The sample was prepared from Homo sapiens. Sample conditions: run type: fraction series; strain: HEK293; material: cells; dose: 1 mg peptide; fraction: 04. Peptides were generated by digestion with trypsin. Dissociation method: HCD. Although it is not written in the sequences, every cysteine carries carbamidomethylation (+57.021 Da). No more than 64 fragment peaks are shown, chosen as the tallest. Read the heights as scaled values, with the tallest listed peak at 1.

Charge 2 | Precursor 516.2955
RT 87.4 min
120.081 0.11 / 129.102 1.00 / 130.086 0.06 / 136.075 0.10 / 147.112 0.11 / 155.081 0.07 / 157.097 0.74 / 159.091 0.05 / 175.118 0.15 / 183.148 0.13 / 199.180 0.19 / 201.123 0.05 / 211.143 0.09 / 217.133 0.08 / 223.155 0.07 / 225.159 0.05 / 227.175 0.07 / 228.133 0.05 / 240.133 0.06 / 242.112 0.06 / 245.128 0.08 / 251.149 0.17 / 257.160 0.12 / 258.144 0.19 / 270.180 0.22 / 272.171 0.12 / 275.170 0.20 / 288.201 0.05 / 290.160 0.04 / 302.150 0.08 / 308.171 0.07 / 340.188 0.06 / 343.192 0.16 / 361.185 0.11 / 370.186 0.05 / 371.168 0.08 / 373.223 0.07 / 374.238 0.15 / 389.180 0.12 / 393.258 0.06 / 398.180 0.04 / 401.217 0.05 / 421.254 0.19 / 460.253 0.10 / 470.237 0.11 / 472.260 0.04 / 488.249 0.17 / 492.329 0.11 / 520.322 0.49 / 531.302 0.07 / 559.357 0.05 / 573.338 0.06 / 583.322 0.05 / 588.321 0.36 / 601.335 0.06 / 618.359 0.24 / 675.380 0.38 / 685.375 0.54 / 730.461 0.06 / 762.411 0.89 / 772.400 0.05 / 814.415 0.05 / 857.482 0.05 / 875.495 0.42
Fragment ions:
147.112  y1+
275.170  y2+
374.238  y3+
618.359  y5+
675.380  y6+
762.411  y7+
875.495  y8+
157.097  b1+
270.180  b2+
130.086  y1-NH3+
257.160  y2-H2O+
258.144  y2-NH3+
601.335  y5-NH3+
857.482  y8-H2O+
129.102  a1+
155.081  internal GP
201.123  internal LS
217.133  internal PF-CO
228.133  internal VQ
242.112  internal SGP
245.128  internal PF
302.150  internal GPF
389.180  internal SGPF
401.217  internal GPFV
120.081  imm F
Top candidate: (carb)-ILSGPFVQK
Conf.: almost certain
Modifications: carbamylation on the N-terminus; Chemical formula: C48H78N12O13; Precursor error: -4.5 ppm; Species: Homo sapiens; Precursor neutral mass: 1030.576 Da